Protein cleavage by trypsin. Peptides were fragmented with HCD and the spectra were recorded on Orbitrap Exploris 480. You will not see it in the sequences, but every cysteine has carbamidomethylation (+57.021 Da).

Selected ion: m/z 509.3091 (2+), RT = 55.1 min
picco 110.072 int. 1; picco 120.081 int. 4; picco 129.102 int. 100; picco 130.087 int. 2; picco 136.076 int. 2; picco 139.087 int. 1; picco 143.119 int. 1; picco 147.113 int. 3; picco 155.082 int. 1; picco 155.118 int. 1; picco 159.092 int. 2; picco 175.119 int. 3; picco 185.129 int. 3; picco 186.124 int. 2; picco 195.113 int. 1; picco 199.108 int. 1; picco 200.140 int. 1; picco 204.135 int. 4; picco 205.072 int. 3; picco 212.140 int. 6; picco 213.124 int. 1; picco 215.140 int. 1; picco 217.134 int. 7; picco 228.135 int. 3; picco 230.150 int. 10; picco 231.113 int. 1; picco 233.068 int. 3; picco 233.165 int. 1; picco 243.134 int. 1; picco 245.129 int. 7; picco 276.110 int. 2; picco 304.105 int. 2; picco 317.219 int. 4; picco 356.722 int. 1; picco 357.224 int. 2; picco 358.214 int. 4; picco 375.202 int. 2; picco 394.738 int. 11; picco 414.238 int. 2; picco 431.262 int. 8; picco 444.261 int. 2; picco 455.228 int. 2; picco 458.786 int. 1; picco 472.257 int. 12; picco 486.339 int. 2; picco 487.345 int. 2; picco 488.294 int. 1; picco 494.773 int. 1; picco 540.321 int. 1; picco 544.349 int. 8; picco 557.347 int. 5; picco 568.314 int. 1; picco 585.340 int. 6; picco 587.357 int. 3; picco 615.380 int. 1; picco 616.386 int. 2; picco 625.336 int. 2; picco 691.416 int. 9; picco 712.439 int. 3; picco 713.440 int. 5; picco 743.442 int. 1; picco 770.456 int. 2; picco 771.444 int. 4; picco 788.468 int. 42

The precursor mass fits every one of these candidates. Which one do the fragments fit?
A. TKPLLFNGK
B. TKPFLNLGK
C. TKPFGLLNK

B, sequence TKPFLNLGK. Count of matched b and y ions: 7 for A, 11 for B and 7 for C.

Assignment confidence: 0.99
Identified fragments: {"120.081": "imm(F)", "129.102": "y1-H2O", "130.087": "y1-NH3", "147.113": "y1", "186.124": "y2-H2O", "204.135": "y2", "212.140": "b2-H2O", "213.124": "b2-NH3", "230.150": "b2", "317.219": "y3", "358.214": "int. PFL", "375.202": "int. FLN", "394.738": "y7^2", "414.238": "y4-NH3", "431.262": "y4", "458.786": "y8^2", "472.257": "int. PFLN", "544.349": "y5", "585.340": "int. PFLNL", "587.357": "b5", "691.416": "y6", "771.444": "y7-NH3", "788.468": "y7"}